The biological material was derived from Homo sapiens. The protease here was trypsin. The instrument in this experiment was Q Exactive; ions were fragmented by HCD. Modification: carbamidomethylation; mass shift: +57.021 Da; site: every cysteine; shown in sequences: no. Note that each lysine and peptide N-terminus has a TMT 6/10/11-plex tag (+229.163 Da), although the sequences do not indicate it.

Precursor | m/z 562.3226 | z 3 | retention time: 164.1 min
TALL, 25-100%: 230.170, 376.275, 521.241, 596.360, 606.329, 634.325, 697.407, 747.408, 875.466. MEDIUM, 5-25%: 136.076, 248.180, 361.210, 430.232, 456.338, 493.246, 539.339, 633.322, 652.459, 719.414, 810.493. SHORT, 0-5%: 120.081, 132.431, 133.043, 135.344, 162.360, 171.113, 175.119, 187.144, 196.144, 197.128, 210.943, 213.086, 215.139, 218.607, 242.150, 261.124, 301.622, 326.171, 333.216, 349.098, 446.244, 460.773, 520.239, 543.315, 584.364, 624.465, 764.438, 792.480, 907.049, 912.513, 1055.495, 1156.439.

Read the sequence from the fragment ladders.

Taking the precursor at m/z 562.3226 with its charge of 3+, we get a neutral mass of 1683.946 Da.

y series read C-terminus first; origin at water plus a proton (19.018):
y1 376.275: +357.257 = K(+229.16)
y2 539.339: +163.064 = Y
y3 596.360: +57.021 = G
y4 697.407: +101.047 = T
y5 810.493: +113.086 = L/I
From the end of the y ladder to the whole peptide (MH+): 874.46 = a gap, not read here

b ions in order from the N-terminus, measured from a proton (1.007):
b1 361.210: +360.203 = M with the terminal +229.16
b2 521.241: +160.031 = C(+57.02)
b3 634.325: +113.084 = L/I
b4 747.408: +113.083 = L/I
b5 875.466: +128.058 = Q

The matched sequence, MCLLQITGYK, has a theoretical mass of 1683.946 Da. The mass differences alone cannot distinguish L from I.

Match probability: 99%
Assigned peaks: 634.325 = b3; 521.241 = b2; 596.360 = y3; 376.275 = y1; 747.408 = b4; 230.170 = cleaved tag; 697.407 = y4; 875.466 = b5; 606.329 = a3; 539.339 = y2; 361.210 = b1; 136.076 = imm Y; 493.246 = a2; 810.493 = y5; 719.414 = a4; 792.480 = y5-H2O; 197.128 = int. IT-H2O; 242.150 = int. LQ; 333.216 = a1; 460.773 = y6-H2O^2; 215.139 = int. IT; 187.144 = int. IT-CO; 133.043 = imm C(cam)